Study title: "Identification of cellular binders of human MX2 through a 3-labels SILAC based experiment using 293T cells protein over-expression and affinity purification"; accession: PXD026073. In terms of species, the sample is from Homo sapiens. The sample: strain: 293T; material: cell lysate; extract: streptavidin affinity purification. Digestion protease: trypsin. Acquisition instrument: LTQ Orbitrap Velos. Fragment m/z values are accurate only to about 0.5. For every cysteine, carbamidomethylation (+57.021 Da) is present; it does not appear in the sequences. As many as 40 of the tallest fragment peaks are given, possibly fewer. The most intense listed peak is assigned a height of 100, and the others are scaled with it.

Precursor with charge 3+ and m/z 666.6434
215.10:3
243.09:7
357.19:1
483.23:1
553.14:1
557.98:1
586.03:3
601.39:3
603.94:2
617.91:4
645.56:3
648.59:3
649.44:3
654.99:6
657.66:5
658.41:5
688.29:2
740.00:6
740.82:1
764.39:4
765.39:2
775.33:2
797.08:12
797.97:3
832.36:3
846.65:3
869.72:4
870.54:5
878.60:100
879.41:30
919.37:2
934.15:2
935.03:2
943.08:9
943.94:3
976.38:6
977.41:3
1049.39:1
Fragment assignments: y6 (764.39) | y11++ (658.41) | y12++ (740.00) | y13++ (797.08) | y14++ (878.60) | y15++ (943.08) | b2 (243.09) | b10++ (617.91) | y11-H2O++ (649.44) | a2 (215.10) | y6 13C (765.39)
Suggested sequence: LEYNYNSHNVYIM[Oxidation]ADK[Label:13C(6)15N(2)]
How sure: 99%
Monoisotopic mass: 1996.9080 Da; Mass error: +0.2 ppm; Bond coverage: 6 of 15; Protein match: Green fluorescent protein (GFP, P42212); Location: 141-156; Protein's organism: Aequorea victoria; Neutral mass: 1996.908 Da